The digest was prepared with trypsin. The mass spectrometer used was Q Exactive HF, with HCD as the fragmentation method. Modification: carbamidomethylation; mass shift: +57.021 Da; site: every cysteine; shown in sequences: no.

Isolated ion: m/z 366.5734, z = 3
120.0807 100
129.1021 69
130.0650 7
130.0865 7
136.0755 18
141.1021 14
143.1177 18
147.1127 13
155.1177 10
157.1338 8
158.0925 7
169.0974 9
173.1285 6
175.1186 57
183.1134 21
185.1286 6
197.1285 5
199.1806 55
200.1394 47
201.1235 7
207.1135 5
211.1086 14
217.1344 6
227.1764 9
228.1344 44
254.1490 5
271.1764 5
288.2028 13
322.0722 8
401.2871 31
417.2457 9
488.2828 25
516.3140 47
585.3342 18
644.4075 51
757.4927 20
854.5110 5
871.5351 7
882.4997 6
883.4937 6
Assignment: LLNLKDLIR (prob. 0.99)
Molecular formula: C50H92N14O13 | Bond coverage: 7 of 8 | Precursor neutral mass: 1096.698 Da | Residues the ladder does not order: none
Peak annotations:
mz,ion
158.0925,y1-NH3
175.1186,y1
199.1806,a2
227.1764,b2
271.1764,y2-NH3
288.2028,y2
401.2871,y3
516.3140,y4
644.4075,y5
757.4927,y6
854.5110,y7-NH3
871.5351,y7